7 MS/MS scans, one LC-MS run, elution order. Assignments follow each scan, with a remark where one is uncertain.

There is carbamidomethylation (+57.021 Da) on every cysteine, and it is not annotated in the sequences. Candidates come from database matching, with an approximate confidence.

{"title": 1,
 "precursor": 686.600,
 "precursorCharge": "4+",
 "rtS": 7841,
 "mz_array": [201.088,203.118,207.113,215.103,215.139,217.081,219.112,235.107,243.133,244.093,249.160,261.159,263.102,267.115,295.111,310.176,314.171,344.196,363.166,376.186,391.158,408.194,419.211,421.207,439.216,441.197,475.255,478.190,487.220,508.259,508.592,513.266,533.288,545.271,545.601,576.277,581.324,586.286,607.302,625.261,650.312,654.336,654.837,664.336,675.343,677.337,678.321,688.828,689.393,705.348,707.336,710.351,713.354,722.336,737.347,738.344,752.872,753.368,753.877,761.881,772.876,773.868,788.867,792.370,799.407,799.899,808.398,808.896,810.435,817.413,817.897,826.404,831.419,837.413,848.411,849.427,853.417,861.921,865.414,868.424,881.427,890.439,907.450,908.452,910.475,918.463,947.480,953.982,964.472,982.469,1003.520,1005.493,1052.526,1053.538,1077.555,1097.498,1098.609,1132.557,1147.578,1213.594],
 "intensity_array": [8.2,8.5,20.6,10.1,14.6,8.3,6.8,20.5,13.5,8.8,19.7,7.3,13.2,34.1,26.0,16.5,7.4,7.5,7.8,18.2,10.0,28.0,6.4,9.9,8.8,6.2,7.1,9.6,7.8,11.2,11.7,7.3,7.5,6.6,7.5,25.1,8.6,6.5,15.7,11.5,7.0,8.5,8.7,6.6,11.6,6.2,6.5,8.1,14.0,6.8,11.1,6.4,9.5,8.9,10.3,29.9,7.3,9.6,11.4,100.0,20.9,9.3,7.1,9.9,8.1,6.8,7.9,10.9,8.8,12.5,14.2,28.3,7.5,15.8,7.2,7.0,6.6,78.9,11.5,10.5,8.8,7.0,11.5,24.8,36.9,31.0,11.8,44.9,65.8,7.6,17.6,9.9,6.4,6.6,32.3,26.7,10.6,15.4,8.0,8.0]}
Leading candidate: YAQDFLVAIAEPVCRPTHVHEYK
Estimated probability: 0.99
Chemical formula: C125H187N33O35S | Bond coverage: 15 of 22 | Taxon: Homo sapiens
Peak assignments:
761.881  y12++
861.921  y14++
953.982  y16++
918.463  y15++
738.344  b6
826.404  y13++
576.277  y4
908.452  b8
207.113  a2
235.107  b2
376.186  internal DFL
1003.520  y17++
310.176  y2
837.413  b7
817.897  y13-NH3++
263.102  internal DF
508.592  y12+++ isotope
675.343  y5
625.261  b5
907.450  b16-NH3++
508.259  y12+++
391.158  internal QDF
421.207  y3-H2O
753.368  y12-NH3++
478.190  b4
713.354  y11++
439.216  y3
244.093  internal QD
201.088  internal AE
363.166  b3
314.171  internal IAE
261.159  internal FL
752.872  y12-H2O++
475.255  internal DFLV
890.439  b8-H2O
710.351  a6

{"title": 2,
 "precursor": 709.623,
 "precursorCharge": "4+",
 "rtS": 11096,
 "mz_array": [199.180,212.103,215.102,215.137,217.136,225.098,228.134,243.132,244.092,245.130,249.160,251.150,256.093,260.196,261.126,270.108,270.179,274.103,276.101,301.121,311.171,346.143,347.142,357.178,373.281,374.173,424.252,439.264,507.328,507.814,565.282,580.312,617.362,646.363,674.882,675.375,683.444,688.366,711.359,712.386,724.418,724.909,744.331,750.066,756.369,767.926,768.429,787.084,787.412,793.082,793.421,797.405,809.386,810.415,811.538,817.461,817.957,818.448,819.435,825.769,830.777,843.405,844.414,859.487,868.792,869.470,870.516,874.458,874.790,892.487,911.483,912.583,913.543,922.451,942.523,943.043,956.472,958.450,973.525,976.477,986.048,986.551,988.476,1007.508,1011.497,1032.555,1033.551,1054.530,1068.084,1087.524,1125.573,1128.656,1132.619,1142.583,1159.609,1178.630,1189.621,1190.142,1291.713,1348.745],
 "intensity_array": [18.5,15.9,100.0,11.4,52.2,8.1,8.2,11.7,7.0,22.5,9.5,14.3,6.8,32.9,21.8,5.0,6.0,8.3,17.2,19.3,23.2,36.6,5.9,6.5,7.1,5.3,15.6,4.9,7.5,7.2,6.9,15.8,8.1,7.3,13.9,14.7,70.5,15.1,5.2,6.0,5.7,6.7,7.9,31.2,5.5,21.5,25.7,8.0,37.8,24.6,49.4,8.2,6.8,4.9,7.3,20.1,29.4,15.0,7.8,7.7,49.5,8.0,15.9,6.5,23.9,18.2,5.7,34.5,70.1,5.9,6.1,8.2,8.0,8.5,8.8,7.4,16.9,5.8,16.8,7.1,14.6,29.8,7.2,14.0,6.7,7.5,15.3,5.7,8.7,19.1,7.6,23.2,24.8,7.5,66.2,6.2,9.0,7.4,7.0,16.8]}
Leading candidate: DVMLENYSHLVSVGYDTTKPNVIIK
Estimated probability: 0.99
Chemical formula: C127H203N31O40S | Bond coverage: 18 of 24 | Taxon: Homo sapiens
Peak assignments:
215.102  b2
683.444  y6
874.790  y23+++ isotope
830.777  y22+++
793.421  y21+++ isotope
346.143  b3
874.458  y23+++
260.196  y2
750.066  y20+++
986.551  y18++ isotope
817.957  y15++ isotope
768.429  y14++ isotope
793.082  y21+++
311.171  internal PNV
1128.656  y10
767.926  y14++
817.461  y15++
1348.745  y12
424.252  internal PNVI
986.048  y18++
674.882  y12++
942.523  y17++
912.583  y8
507.328  y9++
811.538  y7
646.363  y11++
373.281  y3
1291.713  y11
357.178  internal LEN
724.418  y13++
374.173  internal MLE
439.264  internal KPNV
Likely also present: IM[+15.9949]WNELETLVR/2 at m/z 710.37, with b2 261.126, y5 617.362, y7 859.487, y8 973.525, y9 1159.609

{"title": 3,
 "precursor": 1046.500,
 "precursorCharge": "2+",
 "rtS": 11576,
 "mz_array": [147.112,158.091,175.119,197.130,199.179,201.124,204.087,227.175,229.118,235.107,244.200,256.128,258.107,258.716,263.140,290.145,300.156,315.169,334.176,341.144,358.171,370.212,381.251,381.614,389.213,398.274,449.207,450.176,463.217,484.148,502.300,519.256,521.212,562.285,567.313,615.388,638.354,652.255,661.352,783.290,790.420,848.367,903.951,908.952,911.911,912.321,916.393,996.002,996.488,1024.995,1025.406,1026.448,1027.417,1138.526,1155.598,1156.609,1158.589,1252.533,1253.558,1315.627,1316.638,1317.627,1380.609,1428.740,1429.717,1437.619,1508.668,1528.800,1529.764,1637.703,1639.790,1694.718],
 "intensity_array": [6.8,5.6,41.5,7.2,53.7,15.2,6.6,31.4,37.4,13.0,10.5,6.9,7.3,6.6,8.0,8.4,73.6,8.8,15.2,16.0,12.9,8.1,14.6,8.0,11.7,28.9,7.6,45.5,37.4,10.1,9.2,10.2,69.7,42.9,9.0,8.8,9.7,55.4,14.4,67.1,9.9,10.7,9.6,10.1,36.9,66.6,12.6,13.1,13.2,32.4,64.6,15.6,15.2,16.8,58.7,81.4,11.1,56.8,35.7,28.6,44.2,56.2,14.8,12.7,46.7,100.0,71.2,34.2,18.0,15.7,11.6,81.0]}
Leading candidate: [+43.0058]-LIKGEAGQNLLEMMACDR
Estimated probability: 0.99
Chemical formula: C85H146N26O29S3 | Bond coverage: 15 of 17
Peak assignments:
1437.619  y12
1694.718  y15
1508.668  y13
521.212  y4
783.290  y6
912.321  y7
1025.406  y8
1252.533  y10
652.255  y5
199.179  internal LL-CO
450.176  y3
175.119  y1
911.911  y16++
227.175  internal LL
398.274  b3
1637.703  y14
1380.609  y11
381.251  b3-NH3
638.354  b6-NH3
567.313  b5-NH3
290.145  y2
258.107  internal GEA
158.091  y1-NH3

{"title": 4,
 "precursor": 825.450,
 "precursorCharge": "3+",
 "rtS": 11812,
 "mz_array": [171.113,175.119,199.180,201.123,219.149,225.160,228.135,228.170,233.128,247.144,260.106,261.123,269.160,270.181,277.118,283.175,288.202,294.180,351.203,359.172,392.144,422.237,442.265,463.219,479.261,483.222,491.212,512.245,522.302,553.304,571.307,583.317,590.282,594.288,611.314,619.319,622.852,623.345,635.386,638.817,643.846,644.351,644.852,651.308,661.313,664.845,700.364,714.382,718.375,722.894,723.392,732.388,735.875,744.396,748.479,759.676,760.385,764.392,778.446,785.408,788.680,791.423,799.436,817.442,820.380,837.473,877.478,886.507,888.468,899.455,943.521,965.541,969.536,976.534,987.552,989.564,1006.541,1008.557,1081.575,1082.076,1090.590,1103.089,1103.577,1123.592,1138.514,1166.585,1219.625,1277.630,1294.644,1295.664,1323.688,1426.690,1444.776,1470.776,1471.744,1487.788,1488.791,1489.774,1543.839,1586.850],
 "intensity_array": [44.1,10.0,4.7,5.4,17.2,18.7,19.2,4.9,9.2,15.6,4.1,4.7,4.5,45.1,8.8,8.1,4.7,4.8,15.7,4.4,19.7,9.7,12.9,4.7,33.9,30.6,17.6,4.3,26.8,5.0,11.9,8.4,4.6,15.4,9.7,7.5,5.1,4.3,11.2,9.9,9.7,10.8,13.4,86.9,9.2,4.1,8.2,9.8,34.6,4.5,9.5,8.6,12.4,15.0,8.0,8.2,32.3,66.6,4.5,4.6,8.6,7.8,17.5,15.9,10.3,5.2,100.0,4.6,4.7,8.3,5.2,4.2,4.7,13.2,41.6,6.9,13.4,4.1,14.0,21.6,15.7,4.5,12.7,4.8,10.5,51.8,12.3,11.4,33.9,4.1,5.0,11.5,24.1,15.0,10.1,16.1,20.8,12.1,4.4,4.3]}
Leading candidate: GIVFEDVKVPK[+43.0058]ENVLIGDGAGFK
Estimated probability: 0.99
Chemical formula: C113H180N28O34 | Bond coverage: 17 of 22 | Taxon: Homo sapiens
Peak assignments:
877.478  y9
651.308  y7
764.392  y8
270.181  b3
171.113  b2
987.552  b9
479.261  y5
760.385  b7
1082.076  b21-H2O++
1488.791  y14 isotope
392.144  internal FED
491.212  internal VFED
799.436  b14++
219.149  internal VF-CO
1487.788  y14
351.203  y3
1090.590  y11
247.144  internal VF
594.288  y6
744.396  y14++
976.534  y10
442.265  internal DVKV
735.875  y14-NH3++
1219.625  y12
422.237  y4
611.314  internal PK[+43.0058]ENV
661.313  b6
277.118  internal FE
732.388  a7
228.170  internal VK
294.180  y2
969.536  b9-H2O
785.408  y15-NH3++
269.160  internal PK[+43.0058]
1103.089  y20++
512.245  internal PK[+43.0058]EN
1586.850  y15

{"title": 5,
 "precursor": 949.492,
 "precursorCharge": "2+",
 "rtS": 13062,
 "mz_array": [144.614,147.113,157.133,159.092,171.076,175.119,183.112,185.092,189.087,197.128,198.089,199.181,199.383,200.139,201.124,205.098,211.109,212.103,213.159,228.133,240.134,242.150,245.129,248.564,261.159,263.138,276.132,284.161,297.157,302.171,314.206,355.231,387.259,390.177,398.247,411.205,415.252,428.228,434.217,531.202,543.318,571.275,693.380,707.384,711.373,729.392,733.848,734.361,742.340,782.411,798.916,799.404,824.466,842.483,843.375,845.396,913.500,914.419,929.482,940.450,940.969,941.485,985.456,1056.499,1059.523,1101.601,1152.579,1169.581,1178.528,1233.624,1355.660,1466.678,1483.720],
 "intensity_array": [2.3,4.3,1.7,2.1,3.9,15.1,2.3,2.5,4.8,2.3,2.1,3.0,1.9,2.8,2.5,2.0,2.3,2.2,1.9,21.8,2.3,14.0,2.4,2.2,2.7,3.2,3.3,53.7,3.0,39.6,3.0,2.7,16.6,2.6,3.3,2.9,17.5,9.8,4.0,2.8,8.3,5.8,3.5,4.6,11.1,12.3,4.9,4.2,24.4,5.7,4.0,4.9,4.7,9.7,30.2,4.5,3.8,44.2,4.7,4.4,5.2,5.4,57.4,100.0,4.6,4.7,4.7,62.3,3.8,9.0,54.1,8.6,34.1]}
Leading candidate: TSLIQWLAAATGNHCVR
Estimated probability: 0.99
Chemical formula: C82H132N26O24S | Bond coverage: 13 of 16 | Taxon: Homo sapiens
Peak assignments:
1056.499  y10
1169.581  y11
985.456  y9
1355.660  y12
284.161  b3-H2O
914.419  y8
302.171  b3
1483.720  y13
843.375  y7
742.340  y6
415.252  b4
387.259  a4
175.119  y1
242.150  internal IQ
729.392  b6
711.373  b6-H2O
428.228  internal IQW
842.483  b7
1466.678  y13-NH3
543.318  b5
571.275  y4
940.969  p-NH3++
733.848  y13-NH3++
189.087  b2
824.466  b7-H2O
798.916  y14++
434.217  y3
171.076  b2-H2O
913.500  b8
314.206  internal SLI
355.231  internal LIQ
201.124  internal SL
183.112  internal SL-H2O
159.092  imm(W)

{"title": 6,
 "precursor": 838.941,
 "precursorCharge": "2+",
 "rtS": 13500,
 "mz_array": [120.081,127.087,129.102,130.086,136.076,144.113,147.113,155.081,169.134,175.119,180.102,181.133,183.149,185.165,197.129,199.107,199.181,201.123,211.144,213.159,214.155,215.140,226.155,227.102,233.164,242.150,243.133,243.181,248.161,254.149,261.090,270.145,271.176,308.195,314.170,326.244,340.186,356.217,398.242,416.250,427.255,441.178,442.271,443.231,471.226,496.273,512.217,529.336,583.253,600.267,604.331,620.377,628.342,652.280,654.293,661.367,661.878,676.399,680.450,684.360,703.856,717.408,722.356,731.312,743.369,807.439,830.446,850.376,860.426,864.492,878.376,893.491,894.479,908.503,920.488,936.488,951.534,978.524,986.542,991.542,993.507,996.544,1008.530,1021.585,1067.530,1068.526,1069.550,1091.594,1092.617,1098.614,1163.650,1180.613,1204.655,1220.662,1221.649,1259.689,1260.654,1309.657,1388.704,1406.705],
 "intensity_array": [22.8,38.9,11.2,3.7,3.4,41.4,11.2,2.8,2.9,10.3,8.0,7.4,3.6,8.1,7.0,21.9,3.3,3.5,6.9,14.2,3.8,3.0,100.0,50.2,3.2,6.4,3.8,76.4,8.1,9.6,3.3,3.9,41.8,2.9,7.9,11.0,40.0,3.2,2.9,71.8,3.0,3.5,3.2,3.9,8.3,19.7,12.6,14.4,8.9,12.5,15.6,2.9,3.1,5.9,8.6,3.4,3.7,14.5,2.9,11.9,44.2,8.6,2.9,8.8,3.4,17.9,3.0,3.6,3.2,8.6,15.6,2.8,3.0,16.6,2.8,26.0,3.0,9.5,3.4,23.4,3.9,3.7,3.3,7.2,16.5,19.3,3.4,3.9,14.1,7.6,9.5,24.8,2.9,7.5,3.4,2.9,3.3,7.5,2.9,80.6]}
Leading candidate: K[+43.0058]VPELMEMFLPATK
Estimated probability: 0.60
Alternatives: [+43.0058]-KVPELMEMFLPATK (0.40)
Positional isomers that this scan does not fully resolve.
Taxon: Homo sapiens
Peak assignments, taking the likeliest candidate:
1406.705  y12
243.181  a2
416.250  y4
227.102  internal PE
703.856  y12++
271.176  b2
144.113  a1
340.186  internal PEL
936.488  y8
1180.613  y10
120.081  imm(F)
199.107  internal PE-CO
1068.526  y9 isotope
807.439  y7
1067.530  y9
676.399  y6
529.336  y5
600.267  internal PELME
147.113  y1
129.102  y1-H2O
254.149  b2-NH3
731.312  internal PELMEM
471.226  internal PELM
248.161  y2
1309.657  y11
197.129  internal VP
211.144  internal LP
270.145  internal PAT
243.133  internal EL
130.086  y1-NH3
183.149  internal LP-CO
261.090  internal ME
215.140  internal EL-CO
169.134  internal VP-CO
398.242  y4-H2O
1388.704  y12-H2O

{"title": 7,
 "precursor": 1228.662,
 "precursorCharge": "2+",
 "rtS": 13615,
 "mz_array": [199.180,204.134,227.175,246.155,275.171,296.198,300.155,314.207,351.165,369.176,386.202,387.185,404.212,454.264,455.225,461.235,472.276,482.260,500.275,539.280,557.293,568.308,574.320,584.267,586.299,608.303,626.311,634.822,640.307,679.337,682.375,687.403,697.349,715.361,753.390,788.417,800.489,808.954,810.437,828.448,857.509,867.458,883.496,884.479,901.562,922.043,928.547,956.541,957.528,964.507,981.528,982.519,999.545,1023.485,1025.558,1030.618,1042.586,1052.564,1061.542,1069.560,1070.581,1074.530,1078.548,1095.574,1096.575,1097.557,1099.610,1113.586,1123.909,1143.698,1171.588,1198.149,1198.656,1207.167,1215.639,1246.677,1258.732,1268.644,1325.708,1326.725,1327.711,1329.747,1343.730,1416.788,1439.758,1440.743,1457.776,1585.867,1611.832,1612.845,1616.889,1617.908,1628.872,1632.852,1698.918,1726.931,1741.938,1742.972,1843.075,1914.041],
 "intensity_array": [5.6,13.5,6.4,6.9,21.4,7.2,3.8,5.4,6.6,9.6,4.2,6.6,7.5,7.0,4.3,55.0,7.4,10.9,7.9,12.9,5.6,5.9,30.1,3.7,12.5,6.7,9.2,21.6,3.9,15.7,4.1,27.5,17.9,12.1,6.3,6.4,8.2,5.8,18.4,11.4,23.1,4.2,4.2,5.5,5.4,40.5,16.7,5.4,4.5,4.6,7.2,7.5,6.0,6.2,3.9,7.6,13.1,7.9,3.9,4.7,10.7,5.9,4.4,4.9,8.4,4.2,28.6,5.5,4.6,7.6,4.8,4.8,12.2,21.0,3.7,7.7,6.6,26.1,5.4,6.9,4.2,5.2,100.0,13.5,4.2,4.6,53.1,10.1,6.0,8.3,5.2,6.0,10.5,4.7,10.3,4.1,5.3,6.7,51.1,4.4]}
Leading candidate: ELSGLGSALK[+43.0058]NPFGNAGLLLGEAGK
Estimated probability: 0.99
Chemical formula: C108H178N30O35 | Bond coverage: 19 of 24 | Taxon: Homo sapiens
Peak assignments:
1343.730  y14
461.235  y5
1457.776  y15
574.320  y6
1099.610  y12
687.403  y7
857.509  y9
275.171  y3
810.437  b9-H2O
697.349  b8-H2O
928.547  y10
204.134  y2
1042.586  y11
539.280  b6-H2O
715.361  b8
828.448  b9
482.260  b5-H2O
1628.872  y16
369.176  b4-H2O
626.311  b7-H2O
800.489  y8
500.275  b5
1246.677  y13
982.519  b10-NH3
404.212  y4
472.276  a5
981.528  b10-H2O
387.185  b4
227.175  internal LL
999.545  b10
199.180  internal LL-CO
557.293  b6
1113.586  b11
1325.708  y14-H2O
1095.574  b11-H2O
1440.743  y15-NH3
1439.758  y15-H2O
386.202  y4-H2O
1025.558  y11-NH3
300.155  internal LGE

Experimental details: Biological source: Homo sapiens. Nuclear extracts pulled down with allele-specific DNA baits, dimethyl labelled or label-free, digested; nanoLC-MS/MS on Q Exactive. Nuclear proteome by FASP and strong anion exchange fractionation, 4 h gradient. Conditions of this sample: strain: LoVo. Protease for the digest: trypsin. Peptides were fragmented with HCD.